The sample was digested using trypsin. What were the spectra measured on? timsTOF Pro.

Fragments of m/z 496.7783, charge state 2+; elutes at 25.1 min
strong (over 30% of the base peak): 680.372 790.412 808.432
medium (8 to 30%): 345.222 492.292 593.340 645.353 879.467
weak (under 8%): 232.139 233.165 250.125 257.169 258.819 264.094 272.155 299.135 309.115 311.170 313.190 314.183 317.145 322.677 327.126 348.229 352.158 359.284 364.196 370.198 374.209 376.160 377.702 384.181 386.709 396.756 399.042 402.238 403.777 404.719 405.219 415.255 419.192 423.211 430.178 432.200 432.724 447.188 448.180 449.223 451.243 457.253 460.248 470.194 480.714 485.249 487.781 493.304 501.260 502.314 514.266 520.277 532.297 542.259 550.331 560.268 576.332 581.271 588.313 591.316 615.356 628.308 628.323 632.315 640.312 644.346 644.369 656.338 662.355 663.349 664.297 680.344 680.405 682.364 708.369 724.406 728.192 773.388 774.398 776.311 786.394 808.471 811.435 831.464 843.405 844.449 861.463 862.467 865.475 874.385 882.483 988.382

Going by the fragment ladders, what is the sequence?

Precursor m/z = 496.7783, charge = 2+, neutral mass = 991.542 Da.

y series (read from the C-terminus; start 19.018, water plus a proton):
y2 232.139: +213.121 = a gap, perhaps G + R, or N + V
y3 345.222: +113.083 = L/I
y4 492.292: +147.070 = F
y5 593.340: +101.048 = T
y6 680.372: +87.032 = S
y7 808.432: +128.060 = Q
y8 879.467: +71.035 = A
Intact peptide (MH+) less the final y ion: 113.08 = L/I

The b ladder begins at 1.007 (a proton) and is read from the N-terminus:
b? 313.190: +312.183 = a mass that would fit R + R
b? 501.260: +188.070 = a gap, perhaps G + M, or S + T

Together the steps give LAQSTFL[gap 213.121], with each open stretch written as its mass. Read L as L or I.

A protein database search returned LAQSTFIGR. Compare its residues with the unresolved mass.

213.121 = GR (calculated 213.123)
Total: 991.545 Da calculated, 991.542 Da from the precursor.

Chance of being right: 0.99
Peak identities: 232.139 y2, 299.135 int. QST-H2O, 313.190 b3, 317.145 int. QST, 345.222 y3, 404.719 y7 2+, 492.292 y4, 501.260 b5, 593.340 y5, 662.355 y6-H2O, 663.349 y6-NH3, 680.372 y6, 790.412 y7-H2O, 808.432 y7, 861.463 y8-H2O, 879.467 y8